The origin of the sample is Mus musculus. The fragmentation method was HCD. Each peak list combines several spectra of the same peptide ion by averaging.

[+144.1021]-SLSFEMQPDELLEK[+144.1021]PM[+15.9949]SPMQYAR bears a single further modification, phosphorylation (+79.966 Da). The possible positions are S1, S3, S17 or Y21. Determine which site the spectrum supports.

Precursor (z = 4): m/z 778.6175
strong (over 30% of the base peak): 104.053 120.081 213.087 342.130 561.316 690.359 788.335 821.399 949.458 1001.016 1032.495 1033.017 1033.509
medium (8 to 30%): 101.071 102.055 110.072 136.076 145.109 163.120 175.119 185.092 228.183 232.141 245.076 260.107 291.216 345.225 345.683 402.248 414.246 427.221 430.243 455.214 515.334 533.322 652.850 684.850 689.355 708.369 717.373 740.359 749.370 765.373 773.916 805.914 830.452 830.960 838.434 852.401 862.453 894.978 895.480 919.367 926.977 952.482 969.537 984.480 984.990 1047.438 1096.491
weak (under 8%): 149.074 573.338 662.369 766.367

For b1 at 232.141 and b2 at 345.225, S3 gives a match and placement on S1 gives none. Compatible with b5 at 788.335, y12^2+ at 805.914 and y16^2+ at 1033.017: S3. Not compatible: S17. What is seen for b5 at 788.335, y12^2+ at 805.914 and y16^2+ at 1033.017 fits S3 and does not fit Y21. [+144.1021]-SLS[+79.9663]FEMQPDELLEK[+144.1021]PM[+15.9949]SPMQYAR, with S3 as the site.

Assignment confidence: secure, 98%
Annotation: {"175.119": "y1", "765.373": "y6", "852.401": "y7", "1096.491": "y9", "684.850": "y10^2+", "749.370": "y11^2+", "805.914": "y12^2+", "862.453": "y13^2+", "926.977": "y14^2+", "984.480": "y15^2+", "1033.017": "y16^2+", "232.141": "b1", "345.225": "b2", "788.335": "b5", "919.367": "b6", "1047.438": "b7", "1032.495": "y9-64", "652.850": "y10-64^2+", "717.373": "y11-64^2+", "740.359": "y11-18^2+", "773.916": "y12-64^2+", "830.452": "y13-64^2+", "894.978": "y14-64^2+", "952.482": "y15-64^2+", "1001.016": "y16-64^2+", "414.246": "b3-98", "561.316": "b4-98", "690.359": "b5-98", "821.399": "b6-98", "949.458": "b7-98", "185.092": "SP internal", "213.087": "PD internal", "245.076": "DE internal", "260.107": "MQ internal", "342.130": "PDE internal", "402.248": "EK[+144.1021] internal", "455.214": "PDEL internal", "515.334": "LEK[+144.1021] internal", "101.071": "imm(Q)", "102.055": "imm(E)", "104.053": "imm(M)", "120.081": "imm(F)", "136.076": "imm(Y)", "145.109": "tag ion", "766.367": "y6 isotope", "830.960": "y13-64^2+ isotope", "895.480": "y14-64^2+ isotope", "984.990": "y15^2+ isotope", "1033.509": "y16^2+ isotope"}